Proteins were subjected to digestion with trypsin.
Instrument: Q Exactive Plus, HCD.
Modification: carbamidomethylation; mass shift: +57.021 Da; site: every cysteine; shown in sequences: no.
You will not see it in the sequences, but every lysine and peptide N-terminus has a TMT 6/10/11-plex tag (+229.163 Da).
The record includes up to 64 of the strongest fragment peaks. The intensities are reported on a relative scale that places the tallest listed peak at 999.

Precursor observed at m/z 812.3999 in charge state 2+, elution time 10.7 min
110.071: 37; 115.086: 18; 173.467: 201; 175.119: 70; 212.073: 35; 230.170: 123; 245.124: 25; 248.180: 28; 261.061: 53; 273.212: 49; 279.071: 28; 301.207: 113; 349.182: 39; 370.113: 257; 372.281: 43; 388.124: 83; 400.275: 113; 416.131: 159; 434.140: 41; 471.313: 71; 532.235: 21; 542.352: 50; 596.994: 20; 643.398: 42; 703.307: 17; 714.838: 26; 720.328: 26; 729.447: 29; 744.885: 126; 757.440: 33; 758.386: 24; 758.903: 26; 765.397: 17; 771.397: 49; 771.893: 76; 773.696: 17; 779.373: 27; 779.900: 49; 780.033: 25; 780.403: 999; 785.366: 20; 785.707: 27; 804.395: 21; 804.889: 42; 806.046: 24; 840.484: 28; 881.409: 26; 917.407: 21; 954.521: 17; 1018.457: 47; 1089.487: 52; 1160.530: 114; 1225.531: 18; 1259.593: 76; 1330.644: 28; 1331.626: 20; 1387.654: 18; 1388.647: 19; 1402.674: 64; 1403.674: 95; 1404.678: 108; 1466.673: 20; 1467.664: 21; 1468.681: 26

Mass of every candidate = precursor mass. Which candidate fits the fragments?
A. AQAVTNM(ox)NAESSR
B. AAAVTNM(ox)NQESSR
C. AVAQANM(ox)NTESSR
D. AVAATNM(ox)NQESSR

Answer: D, AVAATNM(ox)NQESSR. Matched b and y fragment ions: 3 for A, 7 for B, 5 for C and 9 for D.

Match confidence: 99%
Interpreted peaks: 780.403 parent-64^2+, 230.170 cleaved tag, 1160.530 y11-64, 400.275 b2, 301.207 b1, 1259.593 y12-64, 471.313 b3, 175.119 y1, 1089.487 y10-64, 542.352 b4, 273.212 a1, 1018.457 y9-64, 372.281 a2, 643.398 b5, 349.182 y3, 757.440 b6, 729.447 a6, 720.328 y6, 245.124 y2-17, 917.407 y8-64, 954.521 b8-64, 703.307 y6-17